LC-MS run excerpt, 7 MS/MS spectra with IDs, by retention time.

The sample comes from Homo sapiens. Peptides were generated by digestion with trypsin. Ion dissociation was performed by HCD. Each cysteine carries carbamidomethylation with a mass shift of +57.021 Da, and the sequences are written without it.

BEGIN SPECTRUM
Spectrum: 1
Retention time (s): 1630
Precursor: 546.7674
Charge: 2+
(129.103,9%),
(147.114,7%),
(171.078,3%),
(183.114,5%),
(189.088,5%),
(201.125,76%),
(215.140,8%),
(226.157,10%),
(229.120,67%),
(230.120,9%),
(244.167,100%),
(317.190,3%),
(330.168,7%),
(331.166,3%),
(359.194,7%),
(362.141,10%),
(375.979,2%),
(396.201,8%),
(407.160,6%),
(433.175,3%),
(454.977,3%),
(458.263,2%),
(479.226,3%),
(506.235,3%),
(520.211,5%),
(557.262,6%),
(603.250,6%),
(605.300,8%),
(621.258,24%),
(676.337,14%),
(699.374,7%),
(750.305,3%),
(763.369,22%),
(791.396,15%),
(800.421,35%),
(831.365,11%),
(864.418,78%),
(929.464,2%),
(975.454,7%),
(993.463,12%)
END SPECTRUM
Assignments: 147.11 -> y1 +K; 244.17 -> y2 +P; 359.19 -> y3 +D; 458.26 -> y4 +V; 605.30 -> y5 +M[Oxidation]; 676.34 -> y6 +A; 763.37 -> y7 +S; 864.42 -> y8 +T; 993.46 -> y9 +E; 229.12 -> b2 +VE; 330.17 -> b3 +T; 129.10 -> y1-18; 226.16 -> y2-18; 699.37 -> y7-64; 800.42 -> y8-64; 929.46 -> y9-64; 975.45 -> y9-18; 831.37 -> b8-18; 201.13 -> a2; 171.08 -> int TS-18; 189.09 -> int TS; 362.14 -> int M[Oxidation]VD; 407.16 -> int TSAM[Oxidation]; 433.18 -> int AM[Oxidation]VD
Putative peptide: VETSAM[Oxidation]VDPK
ID confidence: high
Runners-up: none found
Modified residues: oxidation on M6 | Precursor mass error: +3.1 ppm | Order not shown by the fragments: none

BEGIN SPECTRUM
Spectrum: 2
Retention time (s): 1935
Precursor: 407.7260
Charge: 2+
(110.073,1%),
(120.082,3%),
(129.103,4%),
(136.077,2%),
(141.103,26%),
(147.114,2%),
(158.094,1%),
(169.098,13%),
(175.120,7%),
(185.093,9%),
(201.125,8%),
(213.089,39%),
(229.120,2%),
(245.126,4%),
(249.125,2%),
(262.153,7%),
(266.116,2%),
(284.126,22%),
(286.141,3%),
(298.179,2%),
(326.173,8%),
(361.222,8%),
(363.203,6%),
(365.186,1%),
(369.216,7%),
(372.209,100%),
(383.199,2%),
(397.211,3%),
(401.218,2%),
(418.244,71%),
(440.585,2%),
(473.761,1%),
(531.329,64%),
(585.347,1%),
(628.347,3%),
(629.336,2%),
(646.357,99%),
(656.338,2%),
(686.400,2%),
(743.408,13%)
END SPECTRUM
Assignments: 175.12 -> y1 +R; 262.15 -> y2 +S; 361.22 -> y3 +V; 418.24 -> y4 +G; 531.33 -> y5 +L; 646.36 -> y6 +D; 743.41 -> y7 +P; 372.21 -> y7(2+); 169.10 -> b2 +AP; 284.13 -> b3 +D; 397.21 -> b4 +L; 158.09 -> y1-17; 245.13 -> y2-17; 401.22 -> y4-17; 628.35 -> y6-18; 363.20 -> y7-18(2+); 266.12 -> b3-18; 141.10 -> a2; 369.22 -> a4; 185.09 -> int PD-28; 201.13 -> int DL-28; 213.09 -> int PD; 229.12 -> int DL; 286.14 -> int DLG; 326.17 -> int PDL
Putative peptide: APDLGVSR
ID confidence: high
Runners-up: none found
Modified residues: none | Precursor mass error: +3.7 ppm | Order not shown by the fragments: none

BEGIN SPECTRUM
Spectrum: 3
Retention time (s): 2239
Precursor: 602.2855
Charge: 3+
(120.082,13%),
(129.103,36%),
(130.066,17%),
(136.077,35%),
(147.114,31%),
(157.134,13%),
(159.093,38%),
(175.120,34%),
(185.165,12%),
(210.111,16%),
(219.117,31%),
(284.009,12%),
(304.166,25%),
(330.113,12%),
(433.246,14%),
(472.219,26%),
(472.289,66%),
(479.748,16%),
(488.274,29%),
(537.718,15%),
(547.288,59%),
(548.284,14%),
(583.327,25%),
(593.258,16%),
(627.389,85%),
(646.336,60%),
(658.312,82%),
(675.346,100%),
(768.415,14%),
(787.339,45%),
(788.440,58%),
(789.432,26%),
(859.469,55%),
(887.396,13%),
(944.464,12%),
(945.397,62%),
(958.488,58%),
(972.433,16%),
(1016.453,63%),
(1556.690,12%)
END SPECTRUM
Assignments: 147.11 -> y1 +K; 433.25 -> y4 +ANT; 547.29 -> y5 +N; 675.35 -> y6 +Q; 788.44 -> y7 +L; 859.47 -> y8 +A; 472.22 -> b4; 787.34 -> b6 +WE; 1016.45 -> b9 +SAA; 129.10 -> y1-18; 658.31 -> y6-17; 159.09 -> Imm-W
Putative peptide: GREEWESAALQNANTK selected as M+1
ID confidence: fairly high
Runners-up: none found
Modified residues: none | Order not shown by the fragments: G1-E4, W5-E6, S7-A8, A13-T15

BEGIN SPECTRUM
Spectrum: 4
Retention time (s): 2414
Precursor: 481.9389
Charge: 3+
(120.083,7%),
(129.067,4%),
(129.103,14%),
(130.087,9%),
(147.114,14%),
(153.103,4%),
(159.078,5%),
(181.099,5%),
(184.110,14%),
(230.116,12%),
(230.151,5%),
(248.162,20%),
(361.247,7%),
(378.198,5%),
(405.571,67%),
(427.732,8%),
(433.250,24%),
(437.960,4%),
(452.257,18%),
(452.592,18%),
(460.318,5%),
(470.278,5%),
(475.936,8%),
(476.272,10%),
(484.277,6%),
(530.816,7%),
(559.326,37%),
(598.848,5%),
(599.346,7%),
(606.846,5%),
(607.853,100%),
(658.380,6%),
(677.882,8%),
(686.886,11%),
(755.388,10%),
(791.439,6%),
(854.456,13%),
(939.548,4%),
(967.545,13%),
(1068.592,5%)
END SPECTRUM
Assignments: 147.11 -> y1 +K; 248.16 -> y2 +T; 361.25 -> y3 +L; 460.32 -> y4 +V; 530.82 -> y9(2+); 559.33 -> y10(2+) +G; 607.85 -> y11(2+) +P; 405.57 -> y11(3+); 658.38 -> y12(2+) +T; 686.89 -> y13(2+) +G; 129.07 -> b2 +AG; 230.12 -> b3 +T; 129.10 -> y1-18; 130.09 -> y1-17; 230.15 -> y2-18; 598.85 -> y11-18(2+); 677.88 -> y13-18(2+); 475.94 -> p-18(3+); 159.08 -> int GT; 120.08 -> Imm-F; 476.27 -> p-18(3+) iso1
Putative peptide: AGTPGFRAPEVLTK
ID confidence: high
Runners-up: none found
Modified residues: none | Precursor mass error: +4.6 ppm | Order not shown by the fragments: F6-E10

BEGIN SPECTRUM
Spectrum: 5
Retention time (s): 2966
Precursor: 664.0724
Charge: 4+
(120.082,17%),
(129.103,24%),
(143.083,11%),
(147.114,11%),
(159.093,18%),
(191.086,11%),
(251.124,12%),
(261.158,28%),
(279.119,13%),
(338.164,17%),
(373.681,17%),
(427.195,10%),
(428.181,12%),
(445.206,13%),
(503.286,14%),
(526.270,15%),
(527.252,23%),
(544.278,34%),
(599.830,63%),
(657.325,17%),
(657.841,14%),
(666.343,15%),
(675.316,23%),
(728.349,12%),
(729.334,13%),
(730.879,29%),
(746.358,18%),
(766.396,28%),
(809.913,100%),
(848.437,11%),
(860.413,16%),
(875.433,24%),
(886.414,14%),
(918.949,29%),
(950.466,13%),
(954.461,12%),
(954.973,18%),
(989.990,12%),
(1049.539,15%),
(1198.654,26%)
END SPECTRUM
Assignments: 147.11 -> y1 +K; 261.16 -> y2 +N; 503.29 -> y4 +EI; 860.41 -> y7 +NQD; 1198.65 -> y10 +PLK; 599.83 -> y10(2+); 730.88 -> y12(2+) +FD; 766.40 -> y13(2+) +A; 809.91 -> y14(2+) +S; 875.43 -> y15(2+) +M; 918.95 -> y16(2+) +S; 989.99 -> y18(2+) +AA; 445.21 -> b4; 544.28 -> b5 +V; 675.32 -> b6 +M; 746.36 -> b7 +A; 954.46 -> b18(2+); 129.10 -> y1-18; 427.20 -> b4-18; 428.18 -> b4-17; 526.27 -> b5-18; 527.25 -> b5-17; 728.35 -> b7-18; 729.33 -> b7-17; 886.41 -> b9-18; 143.08 -> int AA; 120.08 -> Imm-F
Putative peptide: QSTQVMAASMSAFDPLKNQDEINK
ID confidence: high
Runners-up: none found
Modified residues: none | Precursor mass error: +3.1 ppm | Order not shown by the fragments: Q1-Q4, F13-D14, P15-K17, Q19-D20, E21-I22

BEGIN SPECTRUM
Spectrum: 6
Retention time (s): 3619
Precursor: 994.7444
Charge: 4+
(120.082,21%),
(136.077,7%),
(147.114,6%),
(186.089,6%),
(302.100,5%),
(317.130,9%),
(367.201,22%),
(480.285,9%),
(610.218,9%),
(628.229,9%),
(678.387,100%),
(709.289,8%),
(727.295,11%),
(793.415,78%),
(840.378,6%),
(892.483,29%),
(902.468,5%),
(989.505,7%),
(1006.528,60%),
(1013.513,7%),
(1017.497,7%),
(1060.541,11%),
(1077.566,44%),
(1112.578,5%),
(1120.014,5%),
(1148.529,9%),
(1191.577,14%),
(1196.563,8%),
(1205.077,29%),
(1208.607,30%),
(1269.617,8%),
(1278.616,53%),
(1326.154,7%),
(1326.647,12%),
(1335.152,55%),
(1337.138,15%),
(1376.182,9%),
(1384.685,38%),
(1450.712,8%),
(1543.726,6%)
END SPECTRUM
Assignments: 147.11 -> y1 +K; 367.20 -> y3 +GY; 480.29 -> y4 +I; 678.39 -> y6 +PT; 793.42 -> y7 +D; 892.48 -> y8 +V; 1006.53 -> y9 +N; 1077.57 -> y10 +A; 1208.61 -> y11 +M; 302.10 -> b3 +EGD; 628.23 -> b5 +YY; 727.30 -> b6 +V; 840.38 -> b7 +L; 1120.01 -> b20(2+); 1148.53 -> b21(2+) +G; 1205.08 -> b22(2+) +L; 1278.62 -> b23(2+) +F; 1335.15 -> b24(2+) +L; 1384.69 -> b25(2+) +V; 989.51 -> y9-17; 1060.54 -> y10-17; 1191.58 -> y11-17; 610.22 -> b5-18; 709.29 -> b6-18; 1196.56 -> b22-17(2+); 1326.15 -> b24-18(2+); 1326.65 -> b24-17(2+); 1376.18 -> b25-17(2+); 186.09 -> int AN; 317.13 -> int MAN; 120.08 -> Imm-F; 136.08 -> Imm-Y
Putative peptide: EGDYYVLNGSKMWISSAEHAGLFLVMANVDPTIGYK
ID confidence: high
Runners-up: none found
Modified residues: none | Precursor mass error: +6.6 ppm | Order not shown by the fragments: E1-D3, N8-A20, P31-T32, G34-Y35

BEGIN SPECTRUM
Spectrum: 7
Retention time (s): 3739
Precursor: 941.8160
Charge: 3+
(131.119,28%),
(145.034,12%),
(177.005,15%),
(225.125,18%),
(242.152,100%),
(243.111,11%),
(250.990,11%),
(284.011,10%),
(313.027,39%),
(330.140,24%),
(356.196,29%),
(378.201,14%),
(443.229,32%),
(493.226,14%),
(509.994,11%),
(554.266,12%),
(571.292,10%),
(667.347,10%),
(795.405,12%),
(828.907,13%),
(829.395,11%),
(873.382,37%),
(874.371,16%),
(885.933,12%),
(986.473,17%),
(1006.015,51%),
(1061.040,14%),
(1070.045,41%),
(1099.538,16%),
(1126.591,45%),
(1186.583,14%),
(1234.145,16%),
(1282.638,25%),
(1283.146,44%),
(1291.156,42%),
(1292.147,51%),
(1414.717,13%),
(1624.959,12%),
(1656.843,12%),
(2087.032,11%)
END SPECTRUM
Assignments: 378.20 -> y4; 493.23 -> y5 +D; 873.38 -> y8 +HQD; 986.47 -> y9 +L; 1099.54 -> y10 +I; 1186.58 -> y11 +S; 828.91 -> y15(2+); 1006.02 -> y18(2+) +LQL; 1070.05 -> y19(2+) +Q; 1126.59 -> y20(2+) +L; 1234.15 -> y22(2+) +SQ; 1291.16 -> y23(2+) +N; 242.15 -> b2 +IQ; 356.20 -> b3 +N; 443.23 -> b4 +S; 571.29 -> b5 +Q; 1282.64 -> y12-17; 1061.04 -> y19-18(2+); 225.13 -> b2-17; 554.27 -> b5-17; 667.35 -> b6-17; 795.41 -> b7-17; 243.11 -> int QN
Putative peptide: IQNSQLQLQLNQDLSILHQDDGSSK selected as M+1
ID confidence: fairly high
Runners-up: none found
Modified residues: none | Order not shown by the fragments: I1-Q2, L8-L10, N11-L14, H18-D20, G22-K25